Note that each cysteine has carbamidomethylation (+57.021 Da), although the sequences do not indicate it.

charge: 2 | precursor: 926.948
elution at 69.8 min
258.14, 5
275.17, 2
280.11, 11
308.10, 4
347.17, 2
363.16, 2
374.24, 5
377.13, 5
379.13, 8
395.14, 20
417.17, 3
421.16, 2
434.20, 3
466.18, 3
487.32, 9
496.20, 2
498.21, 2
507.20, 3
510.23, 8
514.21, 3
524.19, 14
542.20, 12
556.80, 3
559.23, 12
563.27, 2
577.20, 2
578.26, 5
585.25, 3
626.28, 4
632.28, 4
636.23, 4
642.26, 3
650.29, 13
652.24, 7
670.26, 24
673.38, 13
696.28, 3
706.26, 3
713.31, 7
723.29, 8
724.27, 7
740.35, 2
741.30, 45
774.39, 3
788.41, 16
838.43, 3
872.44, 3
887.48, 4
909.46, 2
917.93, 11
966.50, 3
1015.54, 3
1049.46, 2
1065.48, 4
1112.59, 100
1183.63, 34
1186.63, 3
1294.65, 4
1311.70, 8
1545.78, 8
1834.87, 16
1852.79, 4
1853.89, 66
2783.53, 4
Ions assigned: 258.14: y2-NH3 | 275.17: y2 | 280.11: a2 | 308.10: b2 | 347.17: int. FQA | 363.16: int. SFQ | 374.24: y3 | 377.13: b3-H2O | 395.14: b3 | 487.32: y4 | 510.23: int. FSFQ | 514.21: a4 | 524.19: b4-H2O | 542.20: b4 | 556.80: y10++ | 626.28: int. PQVDGE | 670.26: b5 | 673.38: y6 | 713.31: a6 | 723.29: b6-H2O | 724.27: b6-NH3 | 741.30: b6 | 788.41: y7 | 887.48: y8 | 917.93: precursor-H2O++ | 1015.54: y9 | 1065.48: b9 | 1112.59: y10 | 1183.63: y11 | 1294.65: y12-NH3 | 1545.78: y14
Suggested sequence: CFSFQAPQVDGELVQK
Conf.: 99%
Modified residues: only the fixed ones; Formula: C82H125N21O26S; Theoretical neutral mass: 1851.8825 Da; Bond coverage: 12 of 15; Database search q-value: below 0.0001; Neutral mass: 1851.881 Da

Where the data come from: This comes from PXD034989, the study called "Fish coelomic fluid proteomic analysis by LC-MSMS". Digestion protease: trypsin. Spectrometer: timsTOF Pro.